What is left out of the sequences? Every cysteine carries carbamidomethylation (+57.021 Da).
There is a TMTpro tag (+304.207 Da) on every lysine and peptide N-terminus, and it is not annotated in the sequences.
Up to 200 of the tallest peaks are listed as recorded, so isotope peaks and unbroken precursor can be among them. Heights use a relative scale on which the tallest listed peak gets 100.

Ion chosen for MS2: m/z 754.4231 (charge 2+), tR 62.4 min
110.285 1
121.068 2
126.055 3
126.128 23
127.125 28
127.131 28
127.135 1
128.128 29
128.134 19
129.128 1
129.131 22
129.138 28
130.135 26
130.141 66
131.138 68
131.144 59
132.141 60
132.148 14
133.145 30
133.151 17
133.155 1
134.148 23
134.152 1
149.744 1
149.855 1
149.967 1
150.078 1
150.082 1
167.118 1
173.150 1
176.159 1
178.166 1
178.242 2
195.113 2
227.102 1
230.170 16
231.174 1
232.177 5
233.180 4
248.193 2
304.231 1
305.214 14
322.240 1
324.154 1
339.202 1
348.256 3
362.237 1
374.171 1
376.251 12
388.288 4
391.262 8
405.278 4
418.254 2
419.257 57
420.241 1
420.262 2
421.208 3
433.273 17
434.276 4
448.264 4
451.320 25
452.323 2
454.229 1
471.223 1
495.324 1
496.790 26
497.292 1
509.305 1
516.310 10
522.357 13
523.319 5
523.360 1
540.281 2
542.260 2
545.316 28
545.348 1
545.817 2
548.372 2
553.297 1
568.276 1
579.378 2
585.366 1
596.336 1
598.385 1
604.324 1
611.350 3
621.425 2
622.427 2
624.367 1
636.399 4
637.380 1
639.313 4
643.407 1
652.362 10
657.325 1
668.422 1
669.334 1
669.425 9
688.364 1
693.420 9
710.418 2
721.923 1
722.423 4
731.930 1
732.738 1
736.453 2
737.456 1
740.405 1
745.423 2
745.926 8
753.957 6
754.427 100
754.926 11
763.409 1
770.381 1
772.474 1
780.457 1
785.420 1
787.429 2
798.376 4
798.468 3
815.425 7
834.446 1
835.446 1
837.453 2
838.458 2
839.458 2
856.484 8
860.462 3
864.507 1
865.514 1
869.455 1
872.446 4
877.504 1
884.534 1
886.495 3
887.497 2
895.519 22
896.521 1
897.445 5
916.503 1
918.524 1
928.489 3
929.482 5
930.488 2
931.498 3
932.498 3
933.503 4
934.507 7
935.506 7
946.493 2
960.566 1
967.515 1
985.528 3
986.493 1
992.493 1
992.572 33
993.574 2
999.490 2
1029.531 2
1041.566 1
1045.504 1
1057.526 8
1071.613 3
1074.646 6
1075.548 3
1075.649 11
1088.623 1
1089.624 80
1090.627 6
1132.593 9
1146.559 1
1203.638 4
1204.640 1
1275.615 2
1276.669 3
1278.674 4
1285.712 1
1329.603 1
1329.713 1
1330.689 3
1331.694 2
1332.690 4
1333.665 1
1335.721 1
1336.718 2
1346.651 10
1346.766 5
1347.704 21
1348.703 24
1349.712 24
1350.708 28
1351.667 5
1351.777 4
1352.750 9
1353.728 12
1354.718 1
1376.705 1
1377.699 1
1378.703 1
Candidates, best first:
  AFEYGGQK (prob. 99%)
Modified residues: only the fixed ones; Share of listed intensity explained: 52%; Bond coverage: 7 of 7; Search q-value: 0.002; From protein: Delta-1-pyrroline-5-carboxylate dehydrogenase, mitochondrial (ALDH4A1, P30038); Position in protein: 340-347; Protein's organism: Homo sapiens
Ions assigned: 126.128 -> reporter; 127.125 -> reporter; 127.131 -> reporter; 127.135 -> reporter; 128.128 -> reporter; 128.134 -> reporter; 129.128 -> reporter; 129.131 -> reporter; 129.138 -> reporter; 130.135 -> reporter; 130.141 -> reporter; 131.138 -> reporter; 131.144 -> reporter; 132.141 -> reporter; 132.148 -> reporter; 133.145 -> reporter; 133.151 -> reporter; 133.155 -> reporter; 134.148 -> reporter; 134.152 -> reporter; 305.214 -> cleaved tag; 348.256 -> a1; 376.251 -> b1; 451.320 -> y1; 452.323 -> y1 iso1; 495.324 -> a2; 523.319 -> b2; 579.378 -> y2; 624.367 -> a3; 636.399 -> y3; 652.362 -> b3; 693.420 -> y4; 745.423 -> precursor-H2O++; 754.427 -> precursor++; 754.926 -> precursor++ iso1; 787.429 -> a4; 815.425 -> b4; 839.458 -> y5-NH3; 856.484 -> y5; 872.446 -> b5; 967.515 -> y6-H2O; 985.528 -> y6; 1029.531 -> a7; 1057.526 -> b7; 1132.593 -> y7

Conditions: Organism of origin: Homo sapiens. Cell pellets lysed in NP-40 buffer with protease and phosphatase inhibitors; 50 µg protein trypsin-digested, TMTpro labelled, fractionated, and analysed on an Orbitrap Fusion Lumos with MS2 acquisition. Experimental condition: strain: GSC456; material: glioblastoma stem cells; health: glioblastoma; fraction: 04. Proteins were cut into peptides with trypsin. For these measurements the instrument was Orbitrap Fusion Lumos and fragmentation was done by HCD.